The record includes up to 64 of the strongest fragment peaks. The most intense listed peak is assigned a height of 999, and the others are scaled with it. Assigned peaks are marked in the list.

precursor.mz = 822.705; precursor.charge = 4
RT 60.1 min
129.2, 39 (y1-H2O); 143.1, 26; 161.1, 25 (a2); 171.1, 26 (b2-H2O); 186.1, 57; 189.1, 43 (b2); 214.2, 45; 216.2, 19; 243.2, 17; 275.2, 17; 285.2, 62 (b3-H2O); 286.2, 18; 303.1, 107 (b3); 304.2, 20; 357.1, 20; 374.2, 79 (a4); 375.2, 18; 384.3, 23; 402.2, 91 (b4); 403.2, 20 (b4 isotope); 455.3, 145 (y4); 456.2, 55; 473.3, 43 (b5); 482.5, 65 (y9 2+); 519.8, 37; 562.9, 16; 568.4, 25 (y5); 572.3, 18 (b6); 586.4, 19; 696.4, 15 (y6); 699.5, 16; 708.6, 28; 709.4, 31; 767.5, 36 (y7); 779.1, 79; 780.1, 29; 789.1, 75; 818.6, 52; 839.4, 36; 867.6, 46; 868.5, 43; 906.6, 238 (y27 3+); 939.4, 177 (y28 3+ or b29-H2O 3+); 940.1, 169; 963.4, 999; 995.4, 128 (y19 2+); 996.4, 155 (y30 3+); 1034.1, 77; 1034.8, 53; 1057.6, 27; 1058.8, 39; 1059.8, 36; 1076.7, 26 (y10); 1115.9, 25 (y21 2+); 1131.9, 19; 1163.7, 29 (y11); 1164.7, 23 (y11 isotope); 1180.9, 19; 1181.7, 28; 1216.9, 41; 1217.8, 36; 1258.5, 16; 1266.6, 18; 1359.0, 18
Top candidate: STNVAVDSGGGLLKPTVASQNQSLPVAKLPPNK 0.90
Modifications: none; Chemical formula: C143H243N41O47; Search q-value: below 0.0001; Source protein: Isoform 2 of Phosphatidylinositol-binding clathrin assembly protein (Picalm, Q7M6Y3-2); Position in protein: 447-479; Measured neutral mass: 3286.791 Da

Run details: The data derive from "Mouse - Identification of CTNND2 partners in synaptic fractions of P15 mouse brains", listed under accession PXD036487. The sample is from Mus musculus. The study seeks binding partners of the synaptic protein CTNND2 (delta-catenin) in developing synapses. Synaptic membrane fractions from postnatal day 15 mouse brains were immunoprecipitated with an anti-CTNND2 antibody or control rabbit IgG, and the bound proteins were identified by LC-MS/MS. Recorded for this sample: strain: Swiss; material: brain synaptic membrane fraction; time: postnatal day 15. Proteins were digested with trypsin. Peptides were fragmented with HCD and the spectra were recorded on Orbitrap Fusion. MS2 resolution: low (0.5 m/z tolerance).